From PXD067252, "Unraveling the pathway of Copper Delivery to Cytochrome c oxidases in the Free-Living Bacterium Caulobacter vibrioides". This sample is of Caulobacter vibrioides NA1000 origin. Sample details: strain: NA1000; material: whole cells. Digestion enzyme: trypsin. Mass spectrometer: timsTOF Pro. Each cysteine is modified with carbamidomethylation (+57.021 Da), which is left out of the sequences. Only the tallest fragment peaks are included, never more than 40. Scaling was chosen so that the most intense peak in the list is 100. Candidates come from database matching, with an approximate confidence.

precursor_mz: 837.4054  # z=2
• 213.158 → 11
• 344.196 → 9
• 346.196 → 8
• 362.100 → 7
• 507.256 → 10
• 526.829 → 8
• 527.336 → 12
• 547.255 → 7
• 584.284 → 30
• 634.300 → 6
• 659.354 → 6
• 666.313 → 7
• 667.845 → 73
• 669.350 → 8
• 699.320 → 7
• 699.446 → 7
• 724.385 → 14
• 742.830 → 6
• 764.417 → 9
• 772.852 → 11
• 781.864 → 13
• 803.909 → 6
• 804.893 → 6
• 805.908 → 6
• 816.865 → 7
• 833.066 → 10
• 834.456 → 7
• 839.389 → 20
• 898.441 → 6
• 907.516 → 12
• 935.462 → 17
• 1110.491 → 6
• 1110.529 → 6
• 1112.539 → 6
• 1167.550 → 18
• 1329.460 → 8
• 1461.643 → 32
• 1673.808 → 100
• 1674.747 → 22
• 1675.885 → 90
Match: IVMYGPDAADHPM[Oxidation]LK
Match confidence: strong
Other candidates: -
Elemental formula: C74H116N18O22S2
Mass error: +0.6 ppm
Share of listed intensity explained: 21%
Backbone bonds with an ion: 6 of 14
From protein: 23S rRNA methyltransferase (CCNA_01245, A0A0H3C6W2)
Location: 52-66
Taxon: Caulobacter vibrioides
Observed mass: 1672.796 Da
Fragment ions:
• 213.158 → 11 (b2)
• 344.196 → 9 (b3)
• 346.196 → 8 (n/a)
• 362.100 → 7 (n/a)
• 507.256 → 10 (b4)
• 526.829 → 8 (n/a)
• 527.336 → 12 (n/a)
• 547.255 → 7 (y10-NH3++)
• 584.284 → 30 (y11++)
• 634.300 → 6 (b12++)
• 659.354 → 6 (n/a)
• 666.313 → 7 (n/a)
• 667.845 → 73 (n/a)
• 669.350 → 8 (n/a)
• 699.320 → 7 (n/a)
• 699.446 → 7 (n/a)
• 724.385 → 14 (n/a)
• 742.830 → 6 (n/a)
• 764.417 → 9 (n/a)
• 772.852 → 11 (n/a)
• 781.864 → 13 (n/a)
• 803.909 → 6 (n/a)
• 804.893 → 6 (n/a)
• 805.908 → 6 (n/a)
• 816.865 → 7 (n/a)
• 833.066 → 10 (n/a)
• 834.456 → 7 (n/a)
• 839.389 → 20 (n/a)
• 898.441 → 6 (y8)
• 907.516 → 12 (n/a)
• 935.462 → 17 (n/a)
• 1110.491 → 6 (n/a)
• 1110.529 → 6 (y10)
• 1112.539 → 6 (n/a)
• 1167.550 → 18 (y11)
• 1329.460 → 8 (n/a)
• 1461.643 → 32 (y13)
• 1673.808 → 100 (n/a)
• 1674.747 → 22 (n/a)
• 1675.885 → 90 (n/a)